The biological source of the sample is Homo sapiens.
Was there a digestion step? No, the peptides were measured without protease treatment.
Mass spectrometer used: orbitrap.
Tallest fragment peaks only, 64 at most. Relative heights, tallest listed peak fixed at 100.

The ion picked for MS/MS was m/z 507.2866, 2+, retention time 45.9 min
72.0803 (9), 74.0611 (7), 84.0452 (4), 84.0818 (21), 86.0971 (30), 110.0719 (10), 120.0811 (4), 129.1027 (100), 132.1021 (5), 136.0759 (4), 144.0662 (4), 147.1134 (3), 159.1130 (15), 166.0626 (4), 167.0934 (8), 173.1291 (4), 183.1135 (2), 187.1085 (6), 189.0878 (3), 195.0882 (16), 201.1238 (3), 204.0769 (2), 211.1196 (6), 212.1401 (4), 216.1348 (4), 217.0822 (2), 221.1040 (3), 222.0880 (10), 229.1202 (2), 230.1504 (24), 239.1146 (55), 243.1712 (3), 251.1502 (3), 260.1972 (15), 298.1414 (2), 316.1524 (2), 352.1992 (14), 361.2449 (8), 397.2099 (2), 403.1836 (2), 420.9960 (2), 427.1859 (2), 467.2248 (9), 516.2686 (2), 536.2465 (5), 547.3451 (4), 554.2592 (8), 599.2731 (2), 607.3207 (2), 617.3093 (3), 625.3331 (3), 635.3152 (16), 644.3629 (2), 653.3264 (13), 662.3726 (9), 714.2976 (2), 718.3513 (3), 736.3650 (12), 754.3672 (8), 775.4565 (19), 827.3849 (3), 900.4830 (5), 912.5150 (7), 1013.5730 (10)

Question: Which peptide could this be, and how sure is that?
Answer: THLDSVTKI (99%)

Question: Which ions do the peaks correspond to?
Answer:
b2: 239.1146
L/I immonium: 86.0971
int(TK): 230.1504
K-17 immonium: 84.0818
y7: 775.4565
b6-18: 635.3152
y2: 260.1972
int(SV-28): 159.1130
b3: 352.1992
b6: 653.3264
b7-18: 736.3650
H immonium: 110.0719
y6: 662.3726
V immonium: 72.0803
b4: 467.2248
b7: 754.3672
y3: 361.2449
b5: 554.2592
a1: 74.0611
y8: 912.5150
int(SV): 187.1085
a2: 211.1196
y1: 132.1021
b5-18: 536.2465
int(VT-28): 173.1291
int(TK-18): 212.1401
y5: 547.3451
b2-18: 221.1040
a6: 625.3331
int(HL): 251.1502
int(VT): 201.1238
y2-17: 243.1712
y6-18: 644.3629
int(LDS): 316.1524
int(LDS-18): 298.1414
int(DSVT): 403.1836
int(VT-18): 183.1135
int(LD): 229.1202

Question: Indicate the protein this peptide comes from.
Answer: Lys-63-specific deubiquitinase BRCC36 (BRCC3, P46736), residues 254 to 262.

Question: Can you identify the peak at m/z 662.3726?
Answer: m/z 662.3726 is identified as y6, representing the last 6 residues (DSVTKI), charge 1+.